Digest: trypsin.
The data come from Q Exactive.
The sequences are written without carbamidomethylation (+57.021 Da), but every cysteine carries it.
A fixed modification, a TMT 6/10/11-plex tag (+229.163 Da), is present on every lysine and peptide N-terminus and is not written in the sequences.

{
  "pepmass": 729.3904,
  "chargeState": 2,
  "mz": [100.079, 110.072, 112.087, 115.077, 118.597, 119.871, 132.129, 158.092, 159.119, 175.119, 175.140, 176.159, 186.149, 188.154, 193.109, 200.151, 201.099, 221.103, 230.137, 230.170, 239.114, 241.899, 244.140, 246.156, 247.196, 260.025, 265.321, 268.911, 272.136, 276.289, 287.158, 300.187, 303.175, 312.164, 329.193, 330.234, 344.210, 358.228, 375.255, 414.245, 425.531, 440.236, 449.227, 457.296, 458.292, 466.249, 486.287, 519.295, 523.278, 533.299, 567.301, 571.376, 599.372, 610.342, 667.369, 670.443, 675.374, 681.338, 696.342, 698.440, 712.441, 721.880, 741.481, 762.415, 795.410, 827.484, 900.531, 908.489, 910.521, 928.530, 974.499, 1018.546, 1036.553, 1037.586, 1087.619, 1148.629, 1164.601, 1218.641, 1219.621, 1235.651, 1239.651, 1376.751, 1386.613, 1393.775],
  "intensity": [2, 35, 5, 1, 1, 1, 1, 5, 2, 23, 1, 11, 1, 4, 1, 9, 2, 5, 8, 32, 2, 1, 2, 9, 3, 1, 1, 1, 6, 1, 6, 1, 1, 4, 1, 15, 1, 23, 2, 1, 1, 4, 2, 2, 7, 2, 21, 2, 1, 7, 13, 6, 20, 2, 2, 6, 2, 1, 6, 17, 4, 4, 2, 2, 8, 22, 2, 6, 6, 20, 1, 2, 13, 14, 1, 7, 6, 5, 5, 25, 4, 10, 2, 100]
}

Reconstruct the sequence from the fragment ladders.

Precursor m/z 729.3904, charge 2+, neutral mass 1456.766 Da.

b ions in order from the N-terminus, measured from a proton (1.007):
b1 358.228: +357.221 = Q with the terminal +229.16
b2 486.287: +128.059 = Q
b3 599.372: +113.085 = L/I
b4 698.440: +99.068 = V
b5 827.484: +129.044 = E
b6 928.530: +101.046 = T
Between the last b ion and the whole peptide (MH+ - H2O): 511.23 = a stretch of undetermined residues

The steps fix QQLVET[511.23], where a mass stands for residues that they leave open. Each L may be isoleucine.

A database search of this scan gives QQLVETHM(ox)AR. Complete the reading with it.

511.23: HM(ox)AR, 511.233 by calculation
Calculated mass 1456.766 Da; observed 1456.766 Da.

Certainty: confident
Fragment annotation: imm(H) = 110.072, imm(R-17) = 112.087, y1-17 = 158.092, y1 = 175.119, whole tag = 230.170, y2 = 246.156, y3-64 = 329.193, a1 = 330.234, b1 = 358.228, a2 = 458.292, y4-64 = 466.249, b2 = 486.287, b7^2 = 533.299, y5-64 = 567.301, a3 = 571.376, b3 = 599.372, a4 = 670.443, y6-64 = 696.342, b4 = 698.440, y7-64 = 795.410, b5 = 827.484, a6 = 900.531, b6-18 = 910.521, b6 = 928.530, y9-64 = 1036.553, b8-64 = 1148.629